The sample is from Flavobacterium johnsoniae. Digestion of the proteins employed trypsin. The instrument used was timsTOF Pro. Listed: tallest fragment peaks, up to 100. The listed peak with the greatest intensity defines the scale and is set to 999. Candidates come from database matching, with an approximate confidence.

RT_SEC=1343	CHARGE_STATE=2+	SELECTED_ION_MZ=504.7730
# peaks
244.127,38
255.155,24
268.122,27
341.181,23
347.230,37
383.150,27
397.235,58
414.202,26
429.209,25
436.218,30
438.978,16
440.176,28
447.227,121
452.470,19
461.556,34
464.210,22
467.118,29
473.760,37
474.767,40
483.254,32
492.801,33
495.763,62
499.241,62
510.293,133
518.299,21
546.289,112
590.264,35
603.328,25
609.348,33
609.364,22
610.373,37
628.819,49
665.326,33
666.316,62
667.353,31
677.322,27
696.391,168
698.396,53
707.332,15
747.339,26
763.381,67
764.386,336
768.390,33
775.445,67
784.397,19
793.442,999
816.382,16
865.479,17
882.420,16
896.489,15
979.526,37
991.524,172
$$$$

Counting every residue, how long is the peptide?
9 amino acid residues.

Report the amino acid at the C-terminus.
The residue is lysine (K).

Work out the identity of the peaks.
y(3) at 347.230; y(4) at 510.293; y(5) at 609.364; y(6) at 696.391; y(7) at 793.442; y(7)-H2O at 775.445; b(4)-NH3 at 383.150; precursor-H2O^2 at 495.763; int PSVY at 447.227; int PSVYV at 546.289

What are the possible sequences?
1. NTPSVYVTK (99%)

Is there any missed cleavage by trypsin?
No.

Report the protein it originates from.
TonB-dependent receptor (BKM63_04855, A0A1J7BY14), residues 151 to 159 (shared; other genes: 1).

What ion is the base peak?
Peak m/z 793.442 -> y(7): the last 7 residues (PSVYVTK), charge 1+.

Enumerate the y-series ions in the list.
y3, y4, y5, y6 and y7.